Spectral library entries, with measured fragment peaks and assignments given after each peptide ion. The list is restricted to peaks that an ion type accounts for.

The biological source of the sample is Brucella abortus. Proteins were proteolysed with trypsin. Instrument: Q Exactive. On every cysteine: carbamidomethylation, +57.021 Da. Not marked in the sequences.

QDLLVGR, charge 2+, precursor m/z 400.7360
158.093 9 y1-NH3
175.119 27 y1
185.165 7 internal LV-CO
201.123 2 internal DL-CO
213.161 2 internal LV
215.114 17 y2-NH3
216.098 4 a2
226.083 34 b2-H2O
229.118 1 internal DL
232.141 62 y2
244.093 13 b2
314.183 9 y3-NH3
331.209 100 y3
339.167 12 b3-H2O
340.149 8 b3-NH3
357.176 5 b3
391.730 65 precursor-H2O++
427.266 2 y4-NH3
444.294 81 y4
452.251 9 b4-H2O
551.325 1 b5-H2O
557.378 62 y5
672.405 25 y6
Match confidence: 99%

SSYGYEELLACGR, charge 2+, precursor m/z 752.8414
136.076 100 imm. Y
147.076 4 a2
193.097 6 internal YG-CO
221.093 13 internal YG
223.108 6 internal SY-CO
232.142 7 y2
251.103 4 internal SY
259.093 4 internal EE
265.118 3 internal YE-CO
293.114 13 internal YE
308.124 4 internal SYG
320.126 13 b3-H2O
350.136 2 internal GYE
375.143 5 y3-NH3
377.144 5 b4-H2O
392.172 22 y3
395.156 8 b4
422.157 4 internal YEE
463.209 52 y4
479.176 4 internal GYEE
513.199 4 internal YGYE
576.294 45 y5
689.378 37 y6
818.415 55 y7
929.453 7 y8-H2O
947.464 75 y8
1110.526 32 y9
1167.550 70 y10
1330.604 11 y11
Match confidence: 99%